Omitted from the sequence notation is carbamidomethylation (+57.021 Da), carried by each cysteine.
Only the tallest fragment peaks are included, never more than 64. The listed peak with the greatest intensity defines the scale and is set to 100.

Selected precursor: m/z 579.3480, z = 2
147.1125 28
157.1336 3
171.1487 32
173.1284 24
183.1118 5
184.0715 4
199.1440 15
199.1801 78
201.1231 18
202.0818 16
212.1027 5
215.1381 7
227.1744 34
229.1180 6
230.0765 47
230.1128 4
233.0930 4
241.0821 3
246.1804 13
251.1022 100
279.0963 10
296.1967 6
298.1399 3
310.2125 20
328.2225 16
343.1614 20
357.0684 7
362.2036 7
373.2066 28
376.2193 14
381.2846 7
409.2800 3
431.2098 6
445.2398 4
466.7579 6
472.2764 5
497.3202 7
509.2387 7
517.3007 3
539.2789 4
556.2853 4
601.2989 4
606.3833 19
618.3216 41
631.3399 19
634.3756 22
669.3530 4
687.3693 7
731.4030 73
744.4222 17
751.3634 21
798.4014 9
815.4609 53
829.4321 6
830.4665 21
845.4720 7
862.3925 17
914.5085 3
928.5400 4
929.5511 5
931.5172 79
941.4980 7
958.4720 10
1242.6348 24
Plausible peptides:
1) LLTVINQTQK (99%)
Molecular formula: C51H92N14O16
Precursor error: -0.1 ppm
Share of listed intensity explained: 37%
Backbone bonds with an ion: 6 of 9
Species: Caenorhabditis elegans
Neutral mass: 1156.681 Da
Residues the ladder does not order: N6-Q7, T8-Q9
Peak labels: y1 (147.1125) | a2 (199.1801) | b2 (227.1744) | b3-H2O (310.2125) | b3 (328.2225) | y3 (376.2193) | b4-H2O (409.2800) | y5-NH3 (601.2989) | y5 (618.3216) | y6 (731.4030) | y7 (830.4665) | y8 (931.5172)

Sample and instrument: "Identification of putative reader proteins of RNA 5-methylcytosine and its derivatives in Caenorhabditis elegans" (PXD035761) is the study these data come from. The specimen is from Caenorhabditis elegans. Sample details: material: whole worm lysate, RNA bait pulldown; time: gravid adult; medium: NGM plates with E. coli HB101. Protease used: trypsin. The mass spectrometer used for acquisition was Q Exactive. Processing: isotope clusters collapsed and converted to charge 1; other peaks left as measured.